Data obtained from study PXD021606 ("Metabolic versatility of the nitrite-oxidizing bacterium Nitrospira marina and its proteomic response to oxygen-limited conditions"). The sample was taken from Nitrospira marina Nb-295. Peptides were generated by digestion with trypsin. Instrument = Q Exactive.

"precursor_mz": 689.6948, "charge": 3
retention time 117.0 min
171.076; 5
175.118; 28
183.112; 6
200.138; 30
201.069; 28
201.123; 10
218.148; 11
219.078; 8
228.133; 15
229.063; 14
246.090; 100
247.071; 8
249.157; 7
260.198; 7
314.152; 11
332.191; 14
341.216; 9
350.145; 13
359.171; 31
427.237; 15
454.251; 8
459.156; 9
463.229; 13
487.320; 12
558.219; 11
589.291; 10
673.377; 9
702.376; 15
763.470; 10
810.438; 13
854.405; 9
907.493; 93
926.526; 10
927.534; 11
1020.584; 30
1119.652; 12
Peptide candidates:
  MNLLDMETVLPHDLINAK | 99%
Elemental formula: C90H151N23O28S2; Calculated monoisotopic mass: 2066.0540 Da; Precursor error: +4.1 ppm; Matched intensity: 68%; Neutral mass: 2066.063 Da; Residues whose order the peaks leave open: M1-N2, L4-T8, D13-I15, A17-K18
Matched peaks:
mz,ion
200.138,y2-H2O
201.123,y2-NH3
218.148,y2
219.078,DM-CO internal
228.133,NL internal
229.063,b2-NH3
246.090,b2
247.071,DM internal
332.191,y3
341.216,NLL internal
350.145,PHD internal
359.171,b3
454.251,y8(2+)
463.229,LPHD internal
673.377,y6
810.438,y7
907.493,y8
1020.584,y9
1119.652,y10